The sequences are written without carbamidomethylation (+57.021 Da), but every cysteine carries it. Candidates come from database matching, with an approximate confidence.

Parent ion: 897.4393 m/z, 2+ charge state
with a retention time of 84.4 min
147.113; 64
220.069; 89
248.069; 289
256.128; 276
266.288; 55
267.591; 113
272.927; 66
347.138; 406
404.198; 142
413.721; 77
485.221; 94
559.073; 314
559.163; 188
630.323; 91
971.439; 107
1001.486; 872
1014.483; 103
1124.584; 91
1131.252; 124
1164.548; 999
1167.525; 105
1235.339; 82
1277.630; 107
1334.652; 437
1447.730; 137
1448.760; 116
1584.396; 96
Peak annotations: 147.113 is y1 +K, 404.198 is y3 +CP, 1001.486 is y8, 1164.548 is y9 +Y, 1277.630 is y10 +I, 1334.652 is y11 +G, 1447.730 is y12 +L, 248.069 is b2 +SC, 347.138 is b3 +V, 630.323 is b6 +LGI
Putative peptide: SCVLGIYPQCVLCPK
Conf.: almost certain
Modifications: only the fixed ones
Chemical formula: C78H128N20O22S3
Calculated monoisotopic mass: 1792.8674 Da
Error: -1.9 ppm
Intensity explained: 63%
Bond coverage: 8 of 14
Order not shown by the fragments: S1-C2, P8-L12, C13-P14

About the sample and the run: Material from Homo sapiens was analysed. Sample details: strain: NB4; material: cells; medium: RPMI-1640; method: label-free nanoLC-MS/MS, Q Exactive, Top10 HCD. Cleavage enzyme: trypsin. Method used for fragmentation: HCD.